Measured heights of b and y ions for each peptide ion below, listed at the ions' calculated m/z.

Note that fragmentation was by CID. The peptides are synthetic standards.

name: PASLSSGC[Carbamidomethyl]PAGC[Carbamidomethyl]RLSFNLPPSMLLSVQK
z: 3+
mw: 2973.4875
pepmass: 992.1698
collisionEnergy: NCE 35
x: [1875.884, 1560.845, 1501.689, 1473.813, 1439.225, 1414.657, 1403.706, 1360.190, 1350.669, 1326.745, 1303.648, 1301.573, 1301.135, 1260.132, 1257.619, 1216.616, 1212.702, 1201.077, 1188.105, 1145.471, 1144.535, 1108.090, 1099.618, 1079.014, 1059.564, 1035.498, 1024.045, 1002.565, 938.446, 928.419, 915.519, 905.512, 881.904, 857.382, 837.468, 824.882, 818.480, 780.926, 760.329, 751.348, 737.410, 707.832, 687.440, 651.290, 606.855, 600.299, 574.356, 550.313, 543.277, 501.786, 461.272, 456.245, 374.240, 369.213]
height: [70, 20, 10, 30, 30, 70, 260, 60, 60, 70, 529, 40, 50, 380, 80, 320, 100, 90, 90, 20, 50, 719, 999, 30, 30, 50, 90, 80, 799, 90, 110, 90, 230, 60, 30, 80, 40, 30, 50, 60, 20, 40, 30, 20, 20, 30, 30, 250, 10, 20, 40, 40, 20, 20]
ion: ["b18", "y14", "b15", "y13", "y27^2+", "b14", "y26^2+", "y25^2+", "b26^2+", "y12", "y24^2+", "b13", "b25^2+", "y23^2+", "b24^2+", "y22^2+", "y11", "b23^2+", "y21^2+", "b12", "b22^2+", "y20^2+", "y10", "b21^2+", "y19^2+", "b20^2+", "y18^2+", "y9", "b18^2+", "b10", "y16^2+", "y8", "b17^2+", "b9", "y15^2+", "b16^2+", "y7", "y14^2+", "b8", "b15^2+", "y13^2+", "b14^2+", "y6", "b13^2+", "y11^2+", "b7", "y5", "y10^2+", "b6", "y9^2+", "y4", "b5", "y3", "b4"]

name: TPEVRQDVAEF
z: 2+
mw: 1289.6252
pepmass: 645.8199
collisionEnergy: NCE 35
x: [1125.553, 1092.532, 996.511, 963.489, 925.474, 864.421, 826.405, 711.378, 708.320, 595.296, 583.320, 580.261, 563.280, 546.770, 498.759, 482.248, 465.234, 463.241, 427.219, 413.706, 366.166, 328.150, 295.129, 199.108]
height: [70, 30, 330, 40, 320, 70, 70, 40, 20, 100, 80, 60, 999, 40, 180, 30, 20, 80, 70, 40, 40, 30, 30, 10]
ion: ["b10", "y9", "b9", "y8", "b8", "y7", "b7", "b6", "y6", "y10^2+", "b5", "y5", "b10^2+", "y9^2+", "b9^2+", "y8^2+", "y4", "b8^2+", "b4", "b7^2+", "y3", "b3", "y2", "b2"]

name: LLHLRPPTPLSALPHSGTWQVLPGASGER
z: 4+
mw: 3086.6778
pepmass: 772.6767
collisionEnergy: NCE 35
x: [1208.187, 1199.617, 1151.645, 1138.709, 1102.110, 1080.563, 1038.081, 1013.537, 992.205, 975.495, 971.863, 954.510, 945.041, 931.979, 928.573, 909.841, 908.824, 896.460, 894.518, 885.479, 880.831, 871.130, 866.007, 857.152, 839.918, 838.144, 827.525, 822.491, 819.096, 805.794, 791.392, 786.410, 754.394, 753.961, 735.076, 730.472, 720.711, 705.435, 692.390, 688.360, 679.347, 673.326, 650.836, 648.893, 633.419, 630.363, 621.655, 613.374, 596.681, 577.674, 576.274, 569.858, 560.281, 519.252, 477.318, 464.790, 448.215, 393.709, 364.234, 337.167]
height: [190, 40, 320, 20, 340, 20, 50, 40, 10, 20, 30, 60, 30, 20, 30, 70, 160, 20, 60, 110, 20, 70, 30, 20, 40, 40, 10, 50, 50, 230, 30, 150, 60, 80, 589, 90, 70, 180, 160, 20, 20, 999, 20, 70, 20, 30, 10, 20, 30, 30, 70, 30, 10, 20, 20, 10, 20, 30, 30, 120]
ion: ["b22^2+", "y11", "b21^2+", "b10", "b20^2+", "y21^2+", "b19^2+", "y10", "y28^3+", "y19^2+", "b28^3+", "y27^3+", "b18^2+", "y18^2+", "b8", "b26^3+", "y26^3+", "y17^2+", "b17^2+", "y9", "b25^3+", "y25^3+", "b16^2+", "b24^3+", "y16^2+", "b23^3+", "b7", "b15^2+", "y24^3+", "b22^3+", "y15^2+", "y8", "y22^3+", "b14^2+", "b20^3+", "b6", "y21^3+", "b13^2+", "b19^3+", "y20^3+", "y13^2+", "y7", "y12^2+", "b12^2+", "b5", "b18^3+", "y18^3+", "b11^2+", "b17^3+", "b16^3+", "y6", "b10^2+", "y16^3+", "y5", "b4", "b8^2+", "y4", "y8^2+", "b3", "y7^2+"]

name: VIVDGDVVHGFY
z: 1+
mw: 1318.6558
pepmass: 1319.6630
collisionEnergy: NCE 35
x: [1138.589, 1107.510, 1008.442, 991.521, 934.499, 893.415, 836.394, 797.440, 721.367, 698.372, 622.298, 599.304, 523.230]
height: [999, 130, 90, 440, 569, 380, 20, 100, 90, 130, 100, 60, 280]
ion: ["b11", "y10", "y9", "b10", "b9", "y8", "y7", "b8", "y6", "b7", "y5", "b6", "y4"]

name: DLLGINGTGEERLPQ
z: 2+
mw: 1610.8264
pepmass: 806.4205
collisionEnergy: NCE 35
x: [1368.712, 1270.639, 1255.628, 1213.617, 1100.533, 1099.527, 986.490, 970.484, 929.469, 841.441, 828.421, 784.420, 771.400, 748.907, 733.386, 692.365, 684.859, 683.372, 642.357, 635.823, 628.318, 626.351, 607.312, 550.770, 513.314, 512.308, 399.224, 357.213, 342.202, 244.129]
height: [999, 120, 150, 30, 509, 60, 260, 60, 70, 10, 220, 70, 50, 40, 120, 300, 50, 90, 160, 160, 40, 90, 20, 10, 180, 120, 110, 80, 30, 280]
ion: ["b13", "y12", "b12", "y11", "y10", "b11", "y9", "b10", "y8", "b9", "y7", "b8", "y6", "y14^2+", "b14^2+", "y13^2+", "b13^2+", "b7", "y5", "y12^2+", "b12^2+", "b6", "y11^2+", "y10^2+", "y4", "b5", "b4", "y3", "b3", "y2"]

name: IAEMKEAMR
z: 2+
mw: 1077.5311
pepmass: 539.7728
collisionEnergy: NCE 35
x: [965.454, 904.427, 894.417, 773.386, 765.375, 702.349, 634.334, 573.307, 506.239, 483.231, 452.717, 447.712, 445.212, 383.191, 377.197, 317.671, 314.171, 306.159, 185.128, 175.119]
height: [54, 71, 321, 36, 518, 71, 428, 54, 500, 999, 36, 321, 89, 196, 214, 18, 232, 54, 161, 71]
ion: ["y8", "b8", "y7", "b7", "y6", "b6", "y5", "b5", "y4", "y8^2+", "b8^2+", "y7^2+", "b4", "y6^2+", "y3", "y5^2+", "b3", "y2", "b2", "y1"]

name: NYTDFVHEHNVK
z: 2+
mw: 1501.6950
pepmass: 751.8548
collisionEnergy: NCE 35
x: [1356.597, 1257.528, 1225.596, 1143.485, 1124.548, 1009.521, 1006.427, 877.384, 862.453, 763.385, 740.325, 694.833, 678.802, 641.257, 629.268, 626.326, 613.302, 572.246, 562.778, 505.264, 497.283, 494.188, 431.730, 382.196, 379.161, 360.224, 278.114, 246.181]
height: [148, 111, 407, 222, 351, 537, 351, 259, 389, 833, 166, 333, 999, 130, 666, 462, 962, 74, 111, 185, 426, 148, 37, 19, 74, 166, 185, 55]
ion: ["b11", "b10", "y10", "b9", "y9", "y8", "b8", "b7", "y7", "y6", "b6", "y11^2+", "b11^2+", "b5", "b10^2+", "y5", "y10^2+", "b9^2+", "y9^2+", "y8^2+", "y4", "b4", "y7^2+", "y6^2+", "b3", "y3", "b2", "y2"]

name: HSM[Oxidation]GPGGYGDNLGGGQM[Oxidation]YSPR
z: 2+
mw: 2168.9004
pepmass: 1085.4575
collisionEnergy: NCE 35
x: [1798.781, 1741.760, 1587.686, 1530.664, 1367.601, 1310.579, 1202.490, 1195.552, 1016.928, 975.362, 973.412, 968.425, 911.404, 899.894, 871.384, 854.383, 803.314]
height: [230, 77, 77, 77, 384, 77, 230, 999, 230, 692, 384, 461, 461, 154, 77, 77, 77]
ion: ["y18", "y17", "y15", "y14", "y13", "y12", "b12", "y11", "y20^2+", "b10", "y19^2+", "y9", "y8", "y18^2+", "y17^2+", "y7", "b8"]

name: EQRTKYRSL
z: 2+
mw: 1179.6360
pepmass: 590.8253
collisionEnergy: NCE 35
x: [767.441, 666.393, 538.298, 526.304, 525.278, 481.762, 462.275, 414.210, 375.235]
height: [50, 30, 30, 999, 140, 100, 20, 20, 10]
ion: ["y6", "y5", "y4", "y8^2+", "b8^2+", "b7^2+", "y7^2+", "b3", "y3"]

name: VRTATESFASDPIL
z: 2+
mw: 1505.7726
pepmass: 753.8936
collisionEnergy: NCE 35
x: [1262.601, 1251.610, 1165.548, 1079.526, 1050.521, 978.478, 963.489, 892.452, 849.435, 762.403, 745.384, 688.346, 658.352, 631.804, 615.335, 583.278, 544.298, 529.309, 457.266, 428.262, 342.239, 256.177, 245.186]
height: [10, 30, 999, 20, 280, 60, 400, 270, 70, 30, 110, 799, 120, 280, 130, 80, 90, 40, 110, 20, 370, 10, 10]
ion: ["b12", "y12", "b11", "y10", "b10", "y9", "b9", "b8", "y8", "y7", "b7", "b13^2+", "b6", "b12^2+", "y6", "b11^2+", "y5", "b5", "y4", "b4", "y3", "b2", "y2"]

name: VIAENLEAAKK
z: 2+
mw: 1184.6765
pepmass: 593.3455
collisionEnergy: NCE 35
x: [1086.615, 1039.578, 973.531, 911.483, 902.494, 840.446, 773.452, 769.409, 659.409, 640.366, 546.325, 543.811, 527.282, 520.293, 487.269, 451.751, 417.282, 413.239, 387.229, 346.245, 284.197, 275.208, 213.160]
height: [20, 50, 999, 60, 220, 30, 270, 40, 100, 30, 120, 390, 50, 40, 999, 50, 140, 40, 40, 40, 80, 40, 180]
ion: ["y10", "b10", "y9", "b9", "y8", "b8", "y7", "b7", "y6", "b6", "y5", "y10^2+", "b5", "b10^2+", "y9^2+", "y8^2+", "y4", "b4", "y7^2+", "y3", "b3", "y2", "b2"]

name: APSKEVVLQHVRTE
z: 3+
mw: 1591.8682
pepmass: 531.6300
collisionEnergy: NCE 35
x: [981.548, 952.546, 882.479, 824.488, 769.395, 761.423, 723.415, 712.896, 711.404, 672.891, 669.380, 641.337, 612.335, 605.333, 594.840, 545.306, 540.812, 513.267, 504.278, 491.277, 476.777, 441.743, 412.747, 405.209, 385.201, 384.224, 356.205, 321.172, 306.671, 256.129, 249.108, 169.097]
height: [25, 125, 125, 175, 325, 275, 450, 900, 325, 300, 474, 999, 150, 600, 150, 250, 100, 325, 650, 150, 225, 275, 100, 325, 100, 50, 50, 400, 25, 50, 75, 50]
ion: ["y8", "b9", "y7", "b8", "y6", "y13^2+", "b13^2+", "y12^2+", "b7", "b12^2+", "y11^2+", "y5", "b6", "y10^2+", "b11^2+", "b10^2+", "y9^2+", "b5", "y4", "y8^2+", "b9^2+", "y7^2+", "b8^2+", "y3", "y6^2+", "b4", "b7^2+", "y5^2+", "b6^2+", "b3", "y2", "b2"]

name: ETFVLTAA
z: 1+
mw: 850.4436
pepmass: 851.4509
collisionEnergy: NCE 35
x: [762.403, 691.366, 621.361, 590.318, 477.234, 474.292, 375.224]
height: [999, 310, 34, 241, 52, 34, 17]
ion: ["b7", "b6", "y6", "b5", "b4", "y5", "y4"]